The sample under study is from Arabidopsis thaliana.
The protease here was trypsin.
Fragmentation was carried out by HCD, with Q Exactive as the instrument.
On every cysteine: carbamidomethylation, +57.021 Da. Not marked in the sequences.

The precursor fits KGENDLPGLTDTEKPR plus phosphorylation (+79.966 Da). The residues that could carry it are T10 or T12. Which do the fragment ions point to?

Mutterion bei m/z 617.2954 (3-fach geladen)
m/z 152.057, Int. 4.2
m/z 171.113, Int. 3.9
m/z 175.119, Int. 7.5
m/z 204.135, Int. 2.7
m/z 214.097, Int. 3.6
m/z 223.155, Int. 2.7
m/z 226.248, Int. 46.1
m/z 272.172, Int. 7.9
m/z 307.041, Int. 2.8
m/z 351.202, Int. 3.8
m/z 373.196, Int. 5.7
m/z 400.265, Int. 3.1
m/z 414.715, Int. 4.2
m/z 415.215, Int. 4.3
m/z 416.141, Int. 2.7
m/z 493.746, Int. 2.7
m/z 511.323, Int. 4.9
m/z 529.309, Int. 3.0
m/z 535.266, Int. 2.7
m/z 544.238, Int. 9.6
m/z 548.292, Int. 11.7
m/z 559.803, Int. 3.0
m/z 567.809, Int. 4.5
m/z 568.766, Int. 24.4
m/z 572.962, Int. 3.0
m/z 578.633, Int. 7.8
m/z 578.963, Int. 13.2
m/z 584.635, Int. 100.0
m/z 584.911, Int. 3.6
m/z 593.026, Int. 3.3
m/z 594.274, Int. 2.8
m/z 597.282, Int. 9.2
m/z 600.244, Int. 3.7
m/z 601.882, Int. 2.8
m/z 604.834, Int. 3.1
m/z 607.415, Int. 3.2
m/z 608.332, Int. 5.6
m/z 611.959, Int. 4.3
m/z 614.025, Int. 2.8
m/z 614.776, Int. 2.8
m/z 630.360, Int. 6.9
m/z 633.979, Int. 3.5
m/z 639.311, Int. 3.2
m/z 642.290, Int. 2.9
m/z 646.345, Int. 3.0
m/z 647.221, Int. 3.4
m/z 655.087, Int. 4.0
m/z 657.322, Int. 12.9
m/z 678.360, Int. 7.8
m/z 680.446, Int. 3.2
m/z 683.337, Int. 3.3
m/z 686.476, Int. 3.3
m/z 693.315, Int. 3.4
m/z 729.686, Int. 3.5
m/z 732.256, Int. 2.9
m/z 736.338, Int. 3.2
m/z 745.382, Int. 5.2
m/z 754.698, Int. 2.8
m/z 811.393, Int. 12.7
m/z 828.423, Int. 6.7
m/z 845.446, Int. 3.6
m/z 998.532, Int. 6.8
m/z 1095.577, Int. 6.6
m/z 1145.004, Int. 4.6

There is a fit between y(6)^2 at 373.196, y(5) at 630.360 and y(6) at 745.382 and T10, and none between y(6)^2 at 373.196, y(5) at 630.360 and y(6) at 745.382 and T12. Site = T10; peptide = KGENDLPGLT[+79.9663]DTEKPR.

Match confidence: high, 99%
Peak assignments: 171.113 is GL internal; 175.119 is y(1); 272.172 is y(2); 373.196 is y(6)^2; 400.265 is y(3); 414.715 is y(7)-H3PO4^2; 415.215 is y(7)-H3PO4^2 13C; 416.141 is GEND internal; 529.309 is y(4); 544.238 is b(5); 548.292 is y(10)-H3PO4^2; 584.635 is parent-H3PO4^3; 597.282 is y(10)^2; 604.834 is y(11)-H3PO4^2; 630.360 is y(5); 639.311 is b(6)-H2O; 657.322 is b(6); 745.382 is y(6); 811.393 is b(8); 828.423 is y(7)-H3PO4; 998.532 is y(9)-H3PO4; 1095.577 is y(10)-H3PO4